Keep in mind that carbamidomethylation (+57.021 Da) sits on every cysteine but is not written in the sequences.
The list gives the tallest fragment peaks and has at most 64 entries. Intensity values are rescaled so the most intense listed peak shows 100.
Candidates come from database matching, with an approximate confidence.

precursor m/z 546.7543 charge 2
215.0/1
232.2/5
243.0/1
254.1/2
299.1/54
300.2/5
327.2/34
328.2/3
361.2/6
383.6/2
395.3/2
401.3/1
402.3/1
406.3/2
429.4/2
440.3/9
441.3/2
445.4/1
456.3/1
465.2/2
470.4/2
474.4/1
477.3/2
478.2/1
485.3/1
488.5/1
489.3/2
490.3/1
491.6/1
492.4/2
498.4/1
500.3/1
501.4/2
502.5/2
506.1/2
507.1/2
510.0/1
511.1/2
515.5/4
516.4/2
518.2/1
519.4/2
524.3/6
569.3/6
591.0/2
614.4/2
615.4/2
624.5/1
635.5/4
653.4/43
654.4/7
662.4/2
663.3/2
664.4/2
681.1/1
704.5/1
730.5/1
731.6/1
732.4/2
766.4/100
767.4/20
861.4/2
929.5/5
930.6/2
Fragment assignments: 232.2 y2, 299.1 a2, 327.2 b2, 361.2 y3, 440.3 b3, 441.3 b3 iso1, 524.3 y4, 569.3 b4, 635.5 y5-H2O, 653.4 y5, 654.4 y5 iso1, 766.4 y6, 767.4 y6 iso1, 929.5 y7, 930.6 y7 iso1
Top candidate: YYLEYEGR (near certain)
Modified residues: none
Chemical formula: C51H69N11O16
Precursor error: +1.5 ppm
Intensity explained: 78%
Backbone bonds with an ion: 6 of 7
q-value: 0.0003
Organism: Mesomycoplasma hyopneumoniae
Measured neutral mass: 1091.494 Da

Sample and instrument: The study's record names Mesomycoplasma hyopneumoniae 232 and Mycoplasma feriruminatoris. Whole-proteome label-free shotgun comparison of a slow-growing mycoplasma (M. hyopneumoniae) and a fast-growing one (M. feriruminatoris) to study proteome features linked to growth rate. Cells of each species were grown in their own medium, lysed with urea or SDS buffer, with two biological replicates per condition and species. Recorded for this sample: strain: 232; material: cells; medium: Hayflick medium without glucose with 0.5% sodium pyruvate; time: 48 h growth. The proteins had been digested by trypsin. How were the spectra acquired? On LTQ Orbitrap Velos, using CID. The fragment scans are low resolution (about ±0.5 m/z).